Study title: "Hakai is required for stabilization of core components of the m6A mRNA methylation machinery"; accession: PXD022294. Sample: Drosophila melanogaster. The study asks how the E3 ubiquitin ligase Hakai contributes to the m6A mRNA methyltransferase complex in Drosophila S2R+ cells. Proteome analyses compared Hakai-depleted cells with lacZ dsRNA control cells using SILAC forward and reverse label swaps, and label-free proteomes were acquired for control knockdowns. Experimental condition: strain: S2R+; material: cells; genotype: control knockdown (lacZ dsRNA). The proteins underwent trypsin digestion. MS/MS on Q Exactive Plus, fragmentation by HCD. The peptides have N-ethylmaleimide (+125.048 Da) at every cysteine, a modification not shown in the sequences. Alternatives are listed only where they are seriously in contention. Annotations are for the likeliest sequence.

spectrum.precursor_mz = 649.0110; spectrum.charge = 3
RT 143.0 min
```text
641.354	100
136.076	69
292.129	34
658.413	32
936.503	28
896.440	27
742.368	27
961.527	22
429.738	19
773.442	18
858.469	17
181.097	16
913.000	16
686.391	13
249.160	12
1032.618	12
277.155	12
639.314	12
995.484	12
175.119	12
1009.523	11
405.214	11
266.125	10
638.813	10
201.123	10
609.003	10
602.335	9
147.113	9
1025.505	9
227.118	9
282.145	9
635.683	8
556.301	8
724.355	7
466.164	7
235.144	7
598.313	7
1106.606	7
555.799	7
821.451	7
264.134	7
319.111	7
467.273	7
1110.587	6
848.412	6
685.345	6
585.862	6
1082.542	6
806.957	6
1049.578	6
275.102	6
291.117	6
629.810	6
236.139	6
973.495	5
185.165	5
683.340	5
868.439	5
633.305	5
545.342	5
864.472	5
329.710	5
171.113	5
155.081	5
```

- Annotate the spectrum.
  147.113 = y1, 658.413 = y6, 329.710 = y6^2, 773.442 = y7, 936.503 = y8, 1106.606 = y10, 602.335 = y11^2, 467.273 = b4, 598.313 = b5, 685.345 = b6, 742.368 = b7, 896.440 = b9, 1009.523 = b10, 724.355 = b7-H2O, 136.076 = Imm-Y

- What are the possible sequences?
  NRPVMSGPGLYDPTTVLK
P(correct): 0.99

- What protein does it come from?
  Protein cornichon (cni, P49858), residues 91 to 108.